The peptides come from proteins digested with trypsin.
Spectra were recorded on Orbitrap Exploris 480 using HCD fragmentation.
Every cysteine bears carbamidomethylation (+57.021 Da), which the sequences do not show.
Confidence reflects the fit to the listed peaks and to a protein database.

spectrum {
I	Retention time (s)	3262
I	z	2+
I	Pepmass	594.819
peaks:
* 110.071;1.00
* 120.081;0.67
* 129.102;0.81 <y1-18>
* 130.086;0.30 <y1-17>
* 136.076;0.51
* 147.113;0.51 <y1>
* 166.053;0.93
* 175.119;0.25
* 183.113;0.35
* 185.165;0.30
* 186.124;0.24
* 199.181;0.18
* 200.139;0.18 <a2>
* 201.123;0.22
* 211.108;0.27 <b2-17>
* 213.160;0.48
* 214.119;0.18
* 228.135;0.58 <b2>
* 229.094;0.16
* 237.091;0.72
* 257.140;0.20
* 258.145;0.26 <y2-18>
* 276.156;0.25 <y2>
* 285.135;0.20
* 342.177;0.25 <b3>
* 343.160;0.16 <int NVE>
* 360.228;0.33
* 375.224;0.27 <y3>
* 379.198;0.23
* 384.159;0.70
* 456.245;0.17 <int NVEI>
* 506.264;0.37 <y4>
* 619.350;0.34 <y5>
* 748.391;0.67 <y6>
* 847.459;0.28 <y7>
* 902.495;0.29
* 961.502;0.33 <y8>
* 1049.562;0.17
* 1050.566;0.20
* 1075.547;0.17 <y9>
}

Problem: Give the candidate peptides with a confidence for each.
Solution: LNNVEIMVEK (confidence 99%)